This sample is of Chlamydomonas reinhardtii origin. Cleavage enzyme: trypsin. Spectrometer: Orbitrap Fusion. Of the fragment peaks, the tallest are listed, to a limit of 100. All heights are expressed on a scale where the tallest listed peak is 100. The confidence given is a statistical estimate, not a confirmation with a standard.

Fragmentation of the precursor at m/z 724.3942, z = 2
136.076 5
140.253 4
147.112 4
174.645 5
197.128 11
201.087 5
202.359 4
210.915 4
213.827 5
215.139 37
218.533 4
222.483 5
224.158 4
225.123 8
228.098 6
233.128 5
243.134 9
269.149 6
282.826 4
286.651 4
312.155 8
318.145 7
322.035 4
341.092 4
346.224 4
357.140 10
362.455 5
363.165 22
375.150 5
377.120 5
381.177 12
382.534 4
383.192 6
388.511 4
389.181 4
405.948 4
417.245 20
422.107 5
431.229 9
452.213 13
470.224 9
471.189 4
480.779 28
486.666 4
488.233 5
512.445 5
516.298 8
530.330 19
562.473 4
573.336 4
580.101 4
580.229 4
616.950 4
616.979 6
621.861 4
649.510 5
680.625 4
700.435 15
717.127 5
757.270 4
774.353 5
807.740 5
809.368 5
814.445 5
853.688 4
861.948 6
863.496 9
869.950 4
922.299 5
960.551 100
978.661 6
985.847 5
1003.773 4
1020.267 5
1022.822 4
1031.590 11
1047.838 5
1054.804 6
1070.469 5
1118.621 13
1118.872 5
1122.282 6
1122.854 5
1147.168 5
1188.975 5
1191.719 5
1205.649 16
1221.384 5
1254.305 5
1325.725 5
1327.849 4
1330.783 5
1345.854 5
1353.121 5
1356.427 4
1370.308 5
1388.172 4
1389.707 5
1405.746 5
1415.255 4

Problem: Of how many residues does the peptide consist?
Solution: 14 amino acid residues.

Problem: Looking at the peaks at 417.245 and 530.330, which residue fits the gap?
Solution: Gap of 113.085 observed, consistent with residue mass 113.084 for leucine or isoleucine (L/I).

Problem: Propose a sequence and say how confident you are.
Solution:
* ELSSAPYGILGNVK: firm, 99%

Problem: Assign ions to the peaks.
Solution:
ion	m/z
y9	960.551
a2	215.139
y9^2+	480.779
y4	417.245
y5	530.330
y12	1205.649
y7	700.435
y11	1118.621
y10	1031.590
b2	243.134
b5-H2O	470.224
internal PYGI	431.229
y8	863.496
b2-H2O	225.123
y10^2+	516.298
b3-H2O	312.155
internal PYG	318.145
b5	488.233
imm. Y	136.076
internal APYG	389.181
y1	147.112

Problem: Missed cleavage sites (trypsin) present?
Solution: No.

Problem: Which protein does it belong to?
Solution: Isochorismatase-like domain-containing protein (CHLRE_17g706800v5, A8IRB7), residues 71 to 84.

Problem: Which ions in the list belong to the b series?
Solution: b2 and b5.

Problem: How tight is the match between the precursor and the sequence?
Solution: Expected m/z 724.3932; deviation +1.4 ppm.